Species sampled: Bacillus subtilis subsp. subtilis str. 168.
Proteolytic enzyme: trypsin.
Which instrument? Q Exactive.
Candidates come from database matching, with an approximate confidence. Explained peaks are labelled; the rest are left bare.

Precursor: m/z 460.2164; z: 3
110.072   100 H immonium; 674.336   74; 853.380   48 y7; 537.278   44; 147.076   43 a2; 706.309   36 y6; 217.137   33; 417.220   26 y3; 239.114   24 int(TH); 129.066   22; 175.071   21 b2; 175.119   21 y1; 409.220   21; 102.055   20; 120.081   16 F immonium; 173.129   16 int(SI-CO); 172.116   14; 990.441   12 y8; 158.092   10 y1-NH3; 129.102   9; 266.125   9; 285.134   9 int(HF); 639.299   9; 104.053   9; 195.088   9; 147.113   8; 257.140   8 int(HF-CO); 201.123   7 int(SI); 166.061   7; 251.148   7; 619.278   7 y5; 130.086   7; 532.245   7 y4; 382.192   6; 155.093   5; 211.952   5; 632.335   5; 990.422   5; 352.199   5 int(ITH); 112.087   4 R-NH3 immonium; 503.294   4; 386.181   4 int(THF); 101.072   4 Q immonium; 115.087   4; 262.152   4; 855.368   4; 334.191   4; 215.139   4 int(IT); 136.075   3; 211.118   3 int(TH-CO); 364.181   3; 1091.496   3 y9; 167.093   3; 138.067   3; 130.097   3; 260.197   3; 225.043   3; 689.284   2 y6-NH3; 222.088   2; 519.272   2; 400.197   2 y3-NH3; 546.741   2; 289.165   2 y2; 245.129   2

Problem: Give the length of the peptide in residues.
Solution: The peptide has 12 residues.

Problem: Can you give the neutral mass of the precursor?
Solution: M = (m/z − 1.00728) × 3 = 1377.627 Da.

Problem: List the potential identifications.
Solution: SSITHFSSDQNR
Posterior probability: 99%